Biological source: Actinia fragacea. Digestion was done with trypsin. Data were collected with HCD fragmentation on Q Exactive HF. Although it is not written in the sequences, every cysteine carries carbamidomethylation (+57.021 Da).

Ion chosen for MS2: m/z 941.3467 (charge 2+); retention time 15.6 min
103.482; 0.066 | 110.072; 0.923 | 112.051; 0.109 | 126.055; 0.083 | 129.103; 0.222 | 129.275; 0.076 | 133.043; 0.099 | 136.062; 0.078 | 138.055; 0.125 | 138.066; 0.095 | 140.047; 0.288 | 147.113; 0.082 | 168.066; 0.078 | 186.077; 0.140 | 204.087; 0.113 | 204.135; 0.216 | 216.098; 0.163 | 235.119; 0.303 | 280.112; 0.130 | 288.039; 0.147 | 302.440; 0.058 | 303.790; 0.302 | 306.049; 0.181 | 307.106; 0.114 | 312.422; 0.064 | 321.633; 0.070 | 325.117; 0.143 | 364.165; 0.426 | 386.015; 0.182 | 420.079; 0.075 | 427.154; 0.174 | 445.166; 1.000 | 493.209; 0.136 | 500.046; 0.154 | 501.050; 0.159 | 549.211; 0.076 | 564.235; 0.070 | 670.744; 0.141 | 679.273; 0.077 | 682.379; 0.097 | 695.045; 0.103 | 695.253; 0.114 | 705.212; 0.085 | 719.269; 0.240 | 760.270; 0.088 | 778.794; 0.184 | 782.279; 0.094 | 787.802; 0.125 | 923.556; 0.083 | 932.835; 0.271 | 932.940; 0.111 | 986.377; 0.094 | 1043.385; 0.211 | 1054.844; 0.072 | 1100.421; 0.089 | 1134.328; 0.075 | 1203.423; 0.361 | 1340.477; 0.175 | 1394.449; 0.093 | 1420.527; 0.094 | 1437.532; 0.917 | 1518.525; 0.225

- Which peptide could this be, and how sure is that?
  CFHPHCFNCEECGK
Match probability: 0.90

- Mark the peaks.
  m/z 110.07: H immonium
m/z 129.10: y1-H2O
m/z 133.04: a1
m/z 147.11: y1
m/z 204.14: y2
m/z 235.12: int HP
m/z 280.11: a2
m/z 364.17: y3
m/z 427.15: b3-H2O
m/z 445.17: b3
m/z 493.21: y4
m/z 670.74: y10(2+)
m/z 679.27: b5
m/z 695.25: b10(2+)
m/z 719.27: y11(2+)
m/z 778.79: y12-H2O(2+)
m/z 782.28: y6
m/z 787.80: y12(2+)
m/z 932.84: p-NH3(2+)
m/z 986.38: b7
m/z 1043.39: y8
m/z 1100.42: b8
m/z 1203.42: y9
m/z 1340.48: y10
m/z 1420.53: y11-NH3
m/z 1437.53: y11
m/z 1518.53: b11

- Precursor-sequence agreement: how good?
  By calculation the m/z is 941.3498, which means an error of -3.3 ppm.

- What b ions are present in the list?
  b3, b5, b7, b8, b10 and b11.

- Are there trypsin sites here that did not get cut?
  No missed cleavages.

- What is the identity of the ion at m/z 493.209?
  The ion y4 gives the peak at m/z 493.209; it corresponds to the last 4 residues (ECGK), charge 1+.